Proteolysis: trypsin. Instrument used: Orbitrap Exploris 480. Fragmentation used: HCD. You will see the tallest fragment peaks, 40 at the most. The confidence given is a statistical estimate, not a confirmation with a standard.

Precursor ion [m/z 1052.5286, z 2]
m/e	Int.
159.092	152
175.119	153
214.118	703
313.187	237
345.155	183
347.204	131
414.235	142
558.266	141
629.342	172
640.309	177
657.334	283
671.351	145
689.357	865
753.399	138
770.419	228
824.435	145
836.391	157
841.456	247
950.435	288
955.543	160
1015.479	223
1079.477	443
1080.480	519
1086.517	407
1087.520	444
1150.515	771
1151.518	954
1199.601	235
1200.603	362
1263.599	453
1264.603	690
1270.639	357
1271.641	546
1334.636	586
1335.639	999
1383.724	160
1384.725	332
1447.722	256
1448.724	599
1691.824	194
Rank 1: VNVTGWLALAENM(ox)PSGTATR 0.99
PTMs: oxidation on M13; Calculated monoisotopic mass: 2103.0419 Da; Matched intensity: 81%; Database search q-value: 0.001; From protein: Probable cytosol aminopeptidase (pepA, A0AA37C2U0); Residues: 319-338; Measured neutral mass: 2103.043 Da; Stretches of unproven order: V1-N2, G5-W6, P14-T17, A18-T19
Identified fragments:
  1151.52 y11 isotope
  689.36 y7
  1150.52 y11
  214.12 b2
  1264.60 y12 isotope
  1334.64 y13
  1271.64 y13-CH4SO isotope
  1080.48 y10 isotope
  1263.60 y12
  1087.52 y11-CH4SO isotope
  1079.48 y10
  1086.52 y11-CH4SO
  1270.64 y13-CH4SO
  950.44 y9
  657.33 b6
  1447.72 y14
  841.46 b8
  313.19 b3
  1199.60 y12-CH4SO
  770.42 b7
  1015.48 y10-CH4SO
  345.16 int. TGW
  640.31 b6-NH3
  629.34 a6
  1383.72 y14-CH4SO
  836.39 y8
  175.12 y1
  159.09 imm W
  824.44 b8-NH3
  671.35 y7-H2O
  414.24 b4
  753.40 b7-NH3
  347.20 y3